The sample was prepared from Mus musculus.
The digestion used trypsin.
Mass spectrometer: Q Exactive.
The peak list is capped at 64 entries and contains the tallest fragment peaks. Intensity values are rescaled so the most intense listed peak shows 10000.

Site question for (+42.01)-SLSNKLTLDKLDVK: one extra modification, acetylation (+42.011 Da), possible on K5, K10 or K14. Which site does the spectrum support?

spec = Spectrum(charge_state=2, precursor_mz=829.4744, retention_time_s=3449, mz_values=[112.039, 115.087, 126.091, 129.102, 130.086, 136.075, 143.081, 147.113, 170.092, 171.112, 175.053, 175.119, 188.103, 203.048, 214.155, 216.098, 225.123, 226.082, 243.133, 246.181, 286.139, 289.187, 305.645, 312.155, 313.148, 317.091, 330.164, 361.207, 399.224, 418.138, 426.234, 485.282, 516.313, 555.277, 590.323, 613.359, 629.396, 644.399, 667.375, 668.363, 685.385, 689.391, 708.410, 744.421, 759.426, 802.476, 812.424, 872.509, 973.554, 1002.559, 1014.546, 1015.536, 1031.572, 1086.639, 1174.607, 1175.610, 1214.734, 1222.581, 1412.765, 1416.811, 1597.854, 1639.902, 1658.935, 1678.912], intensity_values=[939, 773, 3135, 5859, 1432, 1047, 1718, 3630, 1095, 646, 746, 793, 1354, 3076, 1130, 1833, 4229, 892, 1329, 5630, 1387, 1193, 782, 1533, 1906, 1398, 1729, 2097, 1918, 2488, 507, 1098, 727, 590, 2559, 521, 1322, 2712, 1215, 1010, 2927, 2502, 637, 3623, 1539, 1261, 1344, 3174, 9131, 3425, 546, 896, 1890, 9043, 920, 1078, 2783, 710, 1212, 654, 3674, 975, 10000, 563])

Site = K10; peptide = (+42.01)-SLSNKLTLDK(+42.01)LDVK. It is K10, and not K14, that fits y1 at 147.113, y2 at 246.181 and y3 at 361.207. The assignment to K10 agrees with y7 at 872.509, y8 at 973.554 and y9 at 1086.639, while the assignment to K5 does not.

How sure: good
What each peak is:
- imm(K(ac)-NH3), 126.09
- y1-H2O, 129.10
- y1-NH3, 130.09
- y1, 147.11
- b2-H2O, 225.12
- b2, 243.13
- y2, 246.18
- internal DK(+42.01), 286.14
- b3-H2O, 312.16
- b3, 330.16
- y3, 361.21
- internal LDK(+42.01), 399.22
- b5-NH3, 555.28
- y5, 644.40
- b6-H2O, 667.38
- b6-NH3, 668.36
- b6, 685.39
- y12++, 708.41
- y6, 759.43
- y7, 872.51
- y8, 973.55
- b9, 1014.55
- y9, 1086.64
- y10, 1214.73
- b12, 1412.77